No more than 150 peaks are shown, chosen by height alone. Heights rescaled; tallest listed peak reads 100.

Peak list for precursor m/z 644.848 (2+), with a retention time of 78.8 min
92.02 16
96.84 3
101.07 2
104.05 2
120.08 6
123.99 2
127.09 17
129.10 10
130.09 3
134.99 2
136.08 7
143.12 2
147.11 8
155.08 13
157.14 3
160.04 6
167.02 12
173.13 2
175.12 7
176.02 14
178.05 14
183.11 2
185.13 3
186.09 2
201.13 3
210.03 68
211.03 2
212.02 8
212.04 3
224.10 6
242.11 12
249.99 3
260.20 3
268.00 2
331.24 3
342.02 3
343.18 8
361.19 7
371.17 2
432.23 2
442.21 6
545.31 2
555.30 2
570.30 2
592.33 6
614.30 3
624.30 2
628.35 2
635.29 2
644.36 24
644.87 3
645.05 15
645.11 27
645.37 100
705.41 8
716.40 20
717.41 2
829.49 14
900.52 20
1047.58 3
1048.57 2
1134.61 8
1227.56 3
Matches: {"GPSFAIANEAALK": "99%"}
Modified residues: none | Calculated mass: 1287.6823 Da | Intensity explained: 28% | Backbone bonds with an ion: 8 of 12 | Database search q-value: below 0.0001 | Measured neutral mass: 1287.681 Da | Order taken from the database: G1-P2, A7-A10
Peak annotations:
147.11 y1
260.20 y2
331.24 y3
716.40 y7
829.49 y8
900.52 y9
1047.58 y10
1134.61 y11
155.08 b2
242.11 b3
129.10 y1-H2O
130.09 y1-NH3
224.10 b3-H2O
371.17 b4-H2O
442.21 b5-H2O
555.30 b6-H2O
127.09 a2
120.08 immonium F

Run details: Digestion protease: trypsin. Spectra were acquired on Q Exactive.